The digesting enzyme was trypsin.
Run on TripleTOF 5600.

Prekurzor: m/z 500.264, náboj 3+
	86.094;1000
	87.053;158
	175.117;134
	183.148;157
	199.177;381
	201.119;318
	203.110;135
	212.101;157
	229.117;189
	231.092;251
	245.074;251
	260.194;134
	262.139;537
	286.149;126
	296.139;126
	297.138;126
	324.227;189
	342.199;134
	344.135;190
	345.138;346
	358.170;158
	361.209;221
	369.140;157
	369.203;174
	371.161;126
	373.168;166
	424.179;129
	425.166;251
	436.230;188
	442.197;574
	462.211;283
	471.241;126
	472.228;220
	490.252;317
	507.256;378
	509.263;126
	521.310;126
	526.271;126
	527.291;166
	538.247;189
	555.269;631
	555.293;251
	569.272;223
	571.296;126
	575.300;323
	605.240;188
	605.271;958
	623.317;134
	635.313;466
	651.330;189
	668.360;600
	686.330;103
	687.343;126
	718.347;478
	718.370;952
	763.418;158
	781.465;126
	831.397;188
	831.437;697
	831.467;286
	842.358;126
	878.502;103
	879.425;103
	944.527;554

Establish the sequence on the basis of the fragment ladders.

Neutral precursor mass: 1497.770 Da, from m/z 500.264 at charge 3+.

Beginning at water plus a proton (19.018), read the y ions from the C-terminus:
y2 262.139: +243.121 = a gap that may be D + K, or R + S (this step gives no order)
y3 361.209: +99.070 = V
y4 490.252: +129.043 = E
y5 605.271: +115.019 = D
y6 718.370: +113.099 = L/I
y7 831.437: +113.067 = L/I
y8 944.527: +113.090 = L/I
Whole peptide (MH+) minus the last y ion: 554.25 = an unresolved gap

b ladder as read from the N-terminus, with a proton (1.007) as the base:
b ion 345.138: +344.131 = an unresolved gap
b ion 442.197: +97.059 = P
b ion 555.269: +113.072 = L/I
b ion 668.360: +113.091 = L/I

Combined: [gap 344.131]PLLLLDEV[gap 243.121]. These steps give only the mass of each gap. Leu and Ile weigh the same, so both are written L.

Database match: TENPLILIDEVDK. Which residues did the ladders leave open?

344.131 Da is TEN, whose residues add up to 344.133.
243.121 Da is DK, whose residues add up to 243.122.
The whole peptide comes to 1497.793 Da, against 1497.770 measured.

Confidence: 0.99
Assigned peaks: y2 262.139; y3 361.209; y4 490.252; y5 605.271; y6 718.370; y7 831.437; y8 944.527; b3 345.138; b4 442.197; b5 555.269; b6 668.360; b4-H2O 424.179; b4-NH3 425.166; b5-NH3 538.247; b6-NH3 651.330; internal-NP 212.101; internal-ID 229.117; internal-DE 245.074; internal-PLI 324.227; internal-LID 342.199; internal-LIDE 471.241; imm. L/I 86.094